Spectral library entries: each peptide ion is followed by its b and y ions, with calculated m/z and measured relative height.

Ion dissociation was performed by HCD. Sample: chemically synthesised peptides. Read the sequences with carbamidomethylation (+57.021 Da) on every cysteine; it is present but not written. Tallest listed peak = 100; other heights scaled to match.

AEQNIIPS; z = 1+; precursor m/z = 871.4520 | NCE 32
201.087 15 b2
203.103 13 y2
316.187 6 y3
329.146 24 b3
443.188 70 b4
556.273 100 b5
669.357 14 b6

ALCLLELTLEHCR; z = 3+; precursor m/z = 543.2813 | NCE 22
185.128 13 b2
345.159 10 b3
408.195 1 y6++
458.243 2 b4
464.737 2 y7++
472.209 1 y3
529.258 7 y8++
571.327 1 b5
585.800 20 y9++
601.251 2 y4
642.342 31 y10++
714.335 3 y5
722.358 100 y11++
778.900 3 y12++
815.383 2 y6
928.467 1 y7
1057.510 1 y8

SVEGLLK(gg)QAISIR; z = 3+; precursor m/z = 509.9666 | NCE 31
175.119 22 y1
187.108 83 b2
244.663 4 y4++
288.203 11 y2
316.150 9 b3
344.211 2 y6++
373.172 7 b4
375.235 95 y3
465.280 46 y7++
485.272 3 b8++
486.256 9 b5
488.319 72 y4
521.822 42 y8++
559.356 96 y5
578.364 16 y9++
599.340 4 b6
606.875 27 y10++
671.396 52 y11++
687.415 100 y6
841.478 4 b7
929.553 44 y7
1040.573 2 b9
1042.637 10 y8

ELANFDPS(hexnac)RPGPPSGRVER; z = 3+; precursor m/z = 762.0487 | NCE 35
175.119 37 y1
243.134 27 b2
314.171 7 b3
403.230 2 y3
428.214 4 b4
449.249 2 y8++
526.286 15 y10++
575.282 2 b5
604.336 2 y11++
690.309 5 b6
749.392 5 y12++
797.918 100 y13++
800.437 2 y7
855.432 6 y14++
928.966 5 y15++
985.988 9 y16++
1021.506 5 y17++
1051.564 7 y10

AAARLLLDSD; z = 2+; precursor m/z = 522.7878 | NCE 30
134.045 30 y1
143.081 18 b2
214.119 4 b3
221.077 90 y2
242.156 4 b5++
298.698 6 b6++
336.104 18 y3
355.240 3 b7++
370.220 11 b4
412.753 10 b8++
449.188 7 y4
456.269 5 b9++
483.304 14 b5
596.388 78 b6
709.472 82 b7
824.499 100 b8
902.494 15 y8
911.531 17 b9
973.531 5 y9

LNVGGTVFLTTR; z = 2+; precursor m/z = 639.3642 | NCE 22
175.119 6 y1
228.134 100 b2
276.167 6 y2
327.203 35 b3
377.214 12 y3
384.224 10 b4
441.246 3 b5
476.267 2 y9++
490.298 12 y4
525.801 24 y10++
542.293 6 b6
582.822 9 y11++
637.367 39 y5
641.362 6 b7
736.435 21 y6
788.430 2 b8
837.483 12 y7
894.504 23 y8
901.514 2 b9
951.526 99 y9
1002.562 3 b10
1050.594 55 y10
1164.637 3 y11